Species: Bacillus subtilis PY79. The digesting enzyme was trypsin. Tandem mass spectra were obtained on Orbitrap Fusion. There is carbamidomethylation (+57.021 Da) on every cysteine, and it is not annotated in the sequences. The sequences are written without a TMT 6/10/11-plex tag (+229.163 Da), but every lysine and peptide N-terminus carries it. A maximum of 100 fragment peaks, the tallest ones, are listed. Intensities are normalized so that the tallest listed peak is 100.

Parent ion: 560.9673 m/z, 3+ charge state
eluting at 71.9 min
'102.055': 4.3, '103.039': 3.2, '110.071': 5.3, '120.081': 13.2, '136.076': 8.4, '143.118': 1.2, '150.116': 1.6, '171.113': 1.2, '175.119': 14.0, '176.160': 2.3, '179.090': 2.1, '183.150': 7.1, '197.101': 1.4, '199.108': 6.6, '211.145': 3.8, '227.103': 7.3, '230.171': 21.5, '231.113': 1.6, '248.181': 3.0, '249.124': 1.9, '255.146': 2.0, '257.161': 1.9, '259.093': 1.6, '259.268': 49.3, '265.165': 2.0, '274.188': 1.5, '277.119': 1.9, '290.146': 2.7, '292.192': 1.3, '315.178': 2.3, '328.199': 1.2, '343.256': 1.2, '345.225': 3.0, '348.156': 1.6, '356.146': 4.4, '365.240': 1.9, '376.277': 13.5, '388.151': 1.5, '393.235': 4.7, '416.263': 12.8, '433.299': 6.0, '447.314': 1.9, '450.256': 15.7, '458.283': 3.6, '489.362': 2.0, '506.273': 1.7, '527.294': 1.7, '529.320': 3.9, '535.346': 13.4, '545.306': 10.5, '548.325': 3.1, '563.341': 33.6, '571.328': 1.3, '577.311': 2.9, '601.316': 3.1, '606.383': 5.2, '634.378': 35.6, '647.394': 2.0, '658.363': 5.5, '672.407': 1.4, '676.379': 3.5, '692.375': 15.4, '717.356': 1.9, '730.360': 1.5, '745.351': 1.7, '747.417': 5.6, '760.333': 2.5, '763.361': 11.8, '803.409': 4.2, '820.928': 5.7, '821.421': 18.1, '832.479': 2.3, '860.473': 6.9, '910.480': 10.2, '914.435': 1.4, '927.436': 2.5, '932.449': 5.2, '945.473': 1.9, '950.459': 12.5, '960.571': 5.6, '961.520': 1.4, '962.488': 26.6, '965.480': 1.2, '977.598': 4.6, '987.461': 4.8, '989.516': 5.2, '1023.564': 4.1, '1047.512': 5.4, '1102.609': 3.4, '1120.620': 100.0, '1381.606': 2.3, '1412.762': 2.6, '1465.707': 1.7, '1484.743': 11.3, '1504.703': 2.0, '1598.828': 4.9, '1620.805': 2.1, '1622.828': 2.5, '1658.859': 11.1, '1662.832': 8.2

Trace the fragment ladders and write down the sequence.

The neutral mass is 1679.880 Da for the 3+ precursor at m/z 560.9673.

y series from the C-terminal end, starting value H2O + H+ (19.018):
y1 175.119: +156.101 = R
y2 274.188: +99.069 = V
y3 345.225: +71.037 = A
y4 416.263: +71.038 = A
y5 545.306: +129.043 = E
y6 692.375: +147.069 = F
y7 821.421: +129.046 = E
y8 950.459: +129.038 = E
y9 1047.512: +97.053 = P
Delta (MH+ - last y): 633.38 = a gap, left open

With a proton (1.007) as the starting point, the b ladder from the N-terminus reads:
b1 393.235: +392.228 = Y with the terminal +229.16
b2 450.256: +57.021 = G
b3 563.341: +113.085 = L/I
b4 634.378: +71.037 = A
b6 860.473: +226.095 = possibly E + P
b7 989.516: +129.043 = E

Peptide matched to the spectrum: YGLAPEEFEAAVR, computed mass 1679.872 Da. Telling L from I takes more than these masses.

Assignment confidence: near certain, 99%
Peaks accounted for:
175.119,y1
274.188,y2
345.225,y3
416.263,y4
545.306,y5
692.375,y6
821.421,y7
950.459,y8
1047.512,y9
393.235,b1
450.256,b2
563.341,b3
634.378,b4
860.473,b6
989.516,b7
257.161,y2-NH3
328.199,y3-NH3
527.294,y5-H2O
803.409,y7-H2O
932.449,y8-H2O
365.240,a1
535.346,a3
606.383,a4
832.479,a6
961.520,a7
348.156,internal-FEA
356.146,internal-PEE
102.055,immonium E
120.081,immonium F
136.076,immonium Y
230.171,tag ion